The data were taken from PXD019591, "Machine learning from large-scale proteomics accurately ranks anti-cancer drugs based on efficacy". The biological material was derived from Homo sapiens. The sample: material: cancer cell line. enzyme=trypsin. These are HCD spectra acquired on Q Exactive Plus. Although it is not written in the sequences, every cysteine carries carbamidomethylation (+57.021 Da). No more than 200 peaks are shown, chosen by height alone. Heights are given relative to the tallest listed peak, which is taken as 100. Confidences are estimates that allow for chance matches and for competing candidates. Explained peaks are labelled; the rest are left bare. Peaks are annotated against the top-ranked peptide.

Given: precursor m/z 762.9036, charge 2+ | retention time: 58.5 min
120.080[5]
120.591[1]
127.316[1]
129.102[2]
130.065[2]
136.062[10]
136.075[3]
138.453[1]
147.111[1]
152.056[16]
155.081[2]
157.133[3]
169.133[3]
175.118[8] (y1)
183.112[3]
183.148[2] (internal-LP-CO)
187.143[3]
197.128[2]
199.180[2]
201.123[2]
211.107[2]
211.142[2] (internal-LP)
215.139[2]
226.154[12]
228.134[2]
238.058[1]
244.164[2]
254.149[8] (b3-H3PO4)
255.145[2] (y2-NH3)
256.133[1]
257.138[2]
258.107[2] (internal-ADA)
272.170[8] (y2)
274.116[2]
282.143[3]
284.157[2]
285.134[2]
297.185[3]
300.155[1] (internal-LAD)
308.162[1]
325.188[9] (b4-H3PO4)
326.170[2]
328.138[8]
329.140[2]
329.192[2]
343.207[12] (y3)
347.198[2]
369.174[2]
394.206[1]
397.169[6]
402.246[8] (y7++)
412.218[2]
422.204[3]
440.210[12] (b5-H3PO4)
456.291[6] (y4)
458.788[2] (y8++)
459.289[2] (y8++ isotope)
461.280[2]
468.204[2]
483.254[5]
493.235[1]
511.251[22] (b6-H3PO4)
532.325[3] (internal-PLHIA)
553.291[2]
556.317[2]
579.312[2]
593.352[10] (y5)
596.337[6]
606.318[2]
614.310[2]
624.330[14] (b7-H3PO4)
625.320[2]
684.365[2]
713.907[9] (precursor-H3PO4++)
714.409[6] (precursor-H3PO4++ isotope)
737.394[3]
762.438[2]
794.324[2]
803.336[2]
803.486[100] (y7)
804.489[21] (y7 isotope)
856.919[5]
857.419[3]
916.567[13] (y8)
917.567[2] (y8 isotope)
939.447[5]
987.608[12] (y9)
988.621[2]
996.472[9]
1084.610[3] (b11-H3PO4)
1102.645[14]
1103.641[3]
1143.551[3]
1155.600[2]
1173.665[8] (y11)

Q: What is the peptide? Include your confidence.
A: AS(+79.97)LADALPLHIAPR [0.99]